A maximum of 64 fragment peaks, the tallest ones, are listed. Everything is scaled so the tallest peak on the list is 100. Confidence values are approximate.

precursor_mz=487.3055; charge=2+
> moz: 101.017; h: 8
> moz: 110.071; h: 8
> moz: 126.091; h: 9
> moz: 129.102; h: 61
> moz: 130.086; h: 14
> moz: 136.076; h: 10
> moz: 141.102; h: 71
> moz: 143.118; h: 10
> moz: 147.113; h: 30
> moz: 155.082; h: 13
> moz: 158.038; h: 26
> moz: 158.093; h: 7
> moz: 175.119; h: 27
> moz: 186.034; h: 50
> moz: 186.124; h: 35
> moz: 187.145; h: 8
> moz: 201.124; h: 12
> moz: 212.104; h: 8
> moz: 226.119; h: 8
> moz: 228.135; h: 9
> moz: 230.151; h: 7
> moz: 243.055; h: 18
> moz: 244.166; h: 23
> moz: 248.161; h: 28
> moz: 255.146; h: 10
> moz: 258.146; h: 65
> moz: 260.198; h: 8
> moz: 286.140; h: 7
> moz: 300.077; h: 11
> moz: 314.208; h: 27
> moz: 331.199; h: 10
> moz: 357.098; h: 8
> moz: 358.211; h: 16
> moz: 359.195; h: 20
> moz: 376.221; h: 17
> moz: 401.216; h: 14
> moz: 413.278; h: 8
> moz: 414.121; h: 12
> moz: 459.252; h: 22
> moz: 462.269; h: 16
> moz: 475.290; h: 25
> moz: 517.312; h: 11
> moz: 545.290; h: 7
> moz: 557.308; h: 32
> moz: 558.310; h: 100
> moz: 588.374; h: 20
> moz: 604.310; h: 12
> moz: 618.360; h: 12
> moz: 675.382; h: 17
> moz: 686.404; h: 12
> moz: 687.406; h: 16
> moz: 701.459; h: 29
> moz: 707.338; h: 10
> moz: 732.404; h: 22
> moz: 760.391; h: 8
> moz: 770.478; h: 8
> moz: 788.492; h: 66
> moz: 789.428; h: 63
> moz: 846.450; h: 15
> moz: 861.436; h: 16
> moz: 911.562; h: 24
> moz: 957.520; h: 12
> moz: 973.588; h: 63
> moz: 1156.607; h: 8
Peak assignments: y1+ +K 147.113, y2+ +T 248.161, y3+ +Q 376.221, y4+ +V 475.290, y5+ +L 588.374, y6+ +L 701.459, y7+ +S 788.492, b1+ +[Carbamidomethyl]-K 186.124, y1-H2O+ 129.102, y1-NH3+ 130.086, y2-H2O+ 230.151, y3-H2O+ 358.211, y3-NH3+ 359.195, y7-H2O+ 770.478, b2-H2O+ 255.146, int. SLL 314.208, int. SLLV 413.278
Best candidate: [Carbamidomethyl]-KSLLVQTK (fairly high)
PTMs: carbamidomethylation on the N-terminus | Theoretical neutral mass: 972.5968 Da | Bonds covered: 7 of 7

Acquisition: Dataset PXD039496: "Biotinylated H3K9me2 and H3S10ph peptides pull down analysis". The sample material stems from Mus musculus. Mouse spermatogonial stem cells were differentiated in vitro for 48 h by co-culture with testicular somatic cells, and lysates were used for pull-down with biotinylated histone H3 peptides. Unmodified H3, H3K9me2 and H3S10ph peptide baits (three replicates each) were compared to identify modification-specific binding proteins. Recorded for this sample: strain: EGFP-SSC cell line; material: spermatogonial stem cell lysate; time: 48 h differentiation co-culture; extract: biotin-streptavidin peptide pull-down, on-bead digest. The protease used was trypsin. Instrument of acquisition: Orbitrap Fusion Lumos. Multiply charged fragments may be listed at their singly charged m/z, since the data were charge-deconvoluted.